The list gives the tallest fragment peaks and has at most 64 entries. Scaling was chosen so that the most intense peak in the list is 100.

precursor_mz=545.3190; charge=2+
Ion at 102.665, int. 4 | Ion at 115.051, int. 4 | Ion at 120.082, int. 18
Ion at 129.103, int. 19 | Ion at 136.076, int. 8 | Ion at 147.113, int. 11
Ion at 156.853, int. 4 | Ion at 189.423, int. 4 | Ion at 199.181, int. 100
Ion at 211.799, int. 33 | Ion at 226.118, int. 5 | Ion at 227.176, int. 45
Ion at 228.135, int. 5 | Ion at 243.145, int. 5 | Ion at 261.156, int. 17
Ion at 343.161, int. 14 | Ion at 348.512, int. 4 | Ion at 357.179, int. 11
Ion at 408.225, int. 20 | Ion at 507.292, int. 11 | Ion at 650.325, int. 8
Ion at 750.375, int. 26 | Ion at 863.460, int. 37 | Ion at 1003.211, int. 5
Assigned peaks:
  147.113 y(1)
  261.156 y(2)
  408.225 y(3)
  507.292 y(4)
  750.375 y(6)
  863.460 y(7)
  227.176 b(2)
  129.103 y(1)-H2O
  243.145 y(2)-H2O
  199.181 a(2)
  228.135 LN internal
  343.161 NEV internal
  357.179 LNE internal
  120.082 imm. F
Putative peptide: ILLNEVFNK (prob. 0.99)
Modified residues: none
Calculated mass: 1088.6230 Da
Error: +0.4 ppm
Backbone bonds with an ion: 6 of 8
Source protein: Sporulation initiation phosphotransferase F (spo0F, P06628)
Location: 17-25
Order not shown by the fragments: N4-E5

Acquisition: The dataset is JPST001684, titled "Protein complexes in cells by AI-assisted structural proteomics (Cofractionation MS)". The sample originates from Bacillus subtilis subsp. subtilis str. 168. Enzyme: trypsin. The experiment used Q Exactive as its mass spectrometer.